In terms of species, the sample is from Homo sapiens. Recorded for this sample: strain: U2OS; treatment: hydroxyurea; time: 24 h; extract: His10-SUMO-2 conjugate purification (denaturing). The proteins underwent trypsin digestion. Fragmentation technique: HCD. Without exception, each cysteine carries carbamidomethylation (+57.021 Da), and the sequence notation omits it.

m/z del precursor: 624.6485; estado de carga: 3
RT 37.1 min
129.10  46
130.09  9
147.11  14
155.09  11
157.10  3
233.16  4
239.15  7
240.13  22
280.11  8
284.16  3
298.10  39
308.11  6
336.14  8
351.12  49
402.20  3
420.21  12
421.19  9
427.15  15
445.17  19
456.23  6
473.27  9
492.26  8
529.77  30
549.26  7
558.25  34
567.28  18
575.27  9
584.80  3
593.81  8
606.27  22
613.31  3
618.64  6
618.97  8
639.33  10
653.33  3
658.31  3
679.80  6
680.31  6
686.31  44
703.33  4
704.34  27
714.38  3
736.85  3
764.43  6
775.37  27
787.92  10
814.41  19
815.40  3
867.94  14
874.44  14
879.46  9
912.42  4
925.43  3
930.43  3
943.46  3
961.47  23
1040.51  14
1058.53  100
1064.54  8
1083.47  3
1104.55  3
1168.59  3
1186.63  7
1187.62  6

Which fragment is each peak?
147.11 is y(1), 420.21 is y(4), 567.28 is y(5), 704.34 is y(6), 775.37 is y(7), 874.44 is y(8), 961.47 is y(9), 1058.53 is y(10), 529.77 is y(10)^2+, 1186.63 is y(11), 593.81 is y(11)^2+, 714.38 is y(13)^2+, 787.92 is y(14)^2+, 867.94 is y(15)^2+, 298.10 is b(2), 445.17 is b(3), 558.25 is b(4), 686.31 is b(5), 814.41 is b(6), 456.23 is b(7)^2+, 1168.59 is b(10), 584.80 is b(10)^2+, 653.33 is b(11)^2+, 129.10 is y(1)-18, 130.09 is y(1)-17, 402.20 is y(4)-18, 549.26 is y(5)-18, 943.46 is y(9)-18, 1040.51 is y(10)-18, 427.15 is b(3)-18, 658.31 is a(5), 618.64 is p-18^3+, 618.97 is p-17^3+, 280.11 is int(CF-28), 284.16 is int(PSV), 308.11 is int(CF), 421.19 is int(CFL), 492.26 is int(PSVAH), 639.33 is int(PSVAHF)

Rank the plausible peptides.
HCFLQKPSVAHFGSEK [very strong]

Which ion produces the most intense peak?
The signal at m/z 1058.53 corresponds to y(10), namely the last 10 residues (PSVAHFGSEK), charge 1+.

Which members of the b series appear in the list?
b2, b3, b4, b5, b6, b7, b10 and b11.

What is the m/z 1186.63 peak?
The ion y(11) accounts for m/z 1186.63: the last 11 residues (KPSVAHFGSEK), charge 1+.